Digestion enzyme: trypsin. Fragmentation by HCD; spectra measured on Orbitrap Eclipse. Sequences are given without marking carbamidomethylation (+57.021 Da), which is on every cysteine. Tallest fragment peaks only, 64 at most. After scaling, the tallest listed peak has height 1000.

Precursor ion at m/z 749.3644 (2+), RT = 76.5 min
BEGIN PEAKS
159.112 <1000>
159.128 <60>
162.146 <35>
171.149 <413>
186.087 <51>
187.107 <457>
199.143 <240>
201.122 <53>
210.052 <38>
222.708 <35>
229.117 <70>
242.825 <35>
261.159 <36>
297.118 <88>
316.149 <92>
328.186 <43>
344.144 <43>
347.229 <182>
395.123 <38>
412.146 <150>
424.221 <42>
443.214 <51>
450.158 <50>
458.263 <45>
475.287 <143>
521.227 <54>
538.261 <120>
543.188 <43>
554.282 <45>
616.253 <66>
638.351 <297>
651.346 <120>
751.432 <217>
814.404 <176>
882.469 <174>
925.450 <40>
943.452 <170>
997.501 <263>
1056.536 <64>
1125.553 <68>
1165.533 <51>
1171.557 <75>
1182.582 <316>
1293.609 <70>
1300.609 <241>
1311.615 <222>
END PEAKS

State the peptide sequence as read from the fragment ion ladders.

The precursor sits at m/z 749.3644 with charge 2+, so the neutral mass is 1496.714 Da.

y series, C-terminal residue first, counted from water plus a proton (19.018):
y? 347.229: +328.211 = a gap of unknown composition
y? 475.287: +128.058 = Q
y? 638.351: +163.064 = Y
y? 751.432: +113.081 = L/I
y? 882.469: +131.037 = M
y? 997.501: +115.032 = D
y? 1125.553: +128.052 = Q
y? 1182.582: +57.029 = G
y? 1311.615: +129.033 = E
Whole peptide (MH+) minus the last y ion: 186.11 = a gap that may be S + V (this step gives no order)

Beginning at a proton (1.007), read the b ions from the N-terminus:
b2 187.107: +186.100 = a gap that may be S + V (this step gives no order)
b3 316.149: +129.042 = E
b? 616.253: +300.104 = a gap that may be H + Y, or N + W (this step gives no order)

That gives (186.100 Da)EGQDMLYQ(328.211 Da); these steps do not settle the rest. I and L are not distinguished.

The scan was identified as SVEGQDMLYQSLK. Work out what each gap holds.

186.100 Da is SV, whose residues add up to 186.100.
328.211 Da is SLK, whose residues add up to 328.211.
Peptide mass: 1496.718 Da (calculated).

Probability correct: 99%
Assigned peaks: 159.112 (a2), 186.087 (internal GQ), 187.107 (b2), 201.122 (internal SL), 229.117 (internal VE), 316.149 (b3), 347.229 (y3), 458.263 (y4-NH3), 475.287 (y4), 554.282 (y9-H2O++), 616.253 (b6), 638.351 (y5), 751.432 (y6), 882.469 (y7), 997.501 (y8), 1125.553 (y9), 1165.533 (y10-NH3), 1182.582 (y10), 1293.609 (y11-H2O), 1311.615 (y11)